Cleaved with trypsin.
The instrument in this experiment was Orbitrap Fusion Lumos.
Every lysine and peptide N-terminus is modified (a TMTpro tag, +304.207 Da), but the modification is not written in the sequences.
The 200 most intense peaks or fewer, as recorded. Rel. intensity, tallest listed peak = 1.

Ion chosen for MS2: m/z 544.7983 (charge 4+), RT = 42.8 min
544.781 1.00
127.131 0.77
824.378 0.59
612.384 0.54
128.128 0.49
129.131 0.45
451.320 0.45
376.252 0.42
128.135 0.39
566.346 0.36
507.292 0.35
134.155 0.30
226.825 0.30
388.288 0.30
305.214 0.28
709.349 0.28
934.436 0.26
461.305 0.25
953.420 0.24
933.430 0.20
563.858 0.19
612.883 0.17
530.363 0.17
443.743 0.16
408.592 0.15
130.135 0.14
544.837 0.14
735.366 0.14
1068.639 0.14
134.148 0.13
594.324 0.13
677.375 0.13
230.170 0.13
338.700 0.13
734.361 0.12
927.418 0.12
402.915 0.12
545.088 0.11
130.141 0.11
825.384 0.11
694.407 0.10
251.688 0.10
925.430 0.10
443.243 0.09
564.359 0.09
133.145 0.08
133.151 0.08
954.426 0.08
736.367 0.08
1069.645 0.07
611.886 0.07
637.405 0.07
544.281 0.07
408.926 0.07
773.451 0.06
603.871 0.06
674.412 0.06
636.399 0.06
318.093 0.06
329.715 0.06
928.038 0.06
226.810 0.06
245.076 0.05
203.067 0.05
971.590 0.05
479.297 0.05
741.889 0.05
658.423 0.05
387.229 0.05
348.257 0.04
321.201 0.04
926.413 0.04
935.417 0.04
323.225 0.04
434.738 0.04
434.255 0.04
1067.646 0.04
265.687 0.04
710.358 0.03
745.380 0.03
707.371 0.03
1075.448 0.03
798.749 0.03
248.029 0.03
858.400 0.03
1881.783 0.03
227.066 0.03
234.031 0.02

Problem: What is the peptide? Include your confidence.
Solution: AMSDDEPKQDK
Est. probability: 99%

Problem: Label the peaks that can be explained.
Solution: 127.131 is reporter ion, 128.128 is reporter ion, 128.135 is reporter ion, 129.131 is reporter ion, 130.135 is reporter ion, 130.141 is reporter ion, 133.145 is reporter ion, 133.151 is reporter ion, 134.148 is reporter ion, 134.155 is reporter ion, 203.067 is int(SD), 227.066 is int(DE-H2O), 245.076 is int(DE), 305.214 is tag ion, 318.093 is int(SDD), 338.700 is y3-H2O++, 348.257 is a1+, 376.252 is b1+, 408.592 is y5+++, 408.926 is y5+++ 13C, 451.320 is y1+, 479.297 is a2+, 507.292 is b2+, 530.363 is int(PK), 563.858 is y4++, 564.359 is y4++ 13C, 566.346 is y2+, 594.324 is b3+, 603.871 is y5-NH3++, 612.384 is y5++, 612.883 is y5++ 13C, 658.423 is int(PKQ), 677.375 is y3-NH3+, 694.407 is y3+, 709.349 is b4+, 710.358 is b4+ 13C, 741.889 is b8++, 773.451 is int(PKQD), 824.378 is b5+, 825.384 is b5+ 13C, 925.430 is a6+, 935.417 is b6-H2O+, 953.420 is b6+, 954.426 is b6+ 13C

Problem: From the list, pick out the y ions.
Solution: y1, y2, y3, y4 and y5.

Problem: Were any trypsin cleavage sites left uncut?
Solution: 1 altogether: after K8.

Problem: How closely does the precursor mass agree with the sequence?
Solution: Theory gives m/z 544.7989; the error is then -1.0 ppm.

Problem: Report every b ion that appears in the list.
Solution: b1, b2, b3, b4, b5, b6 and b8.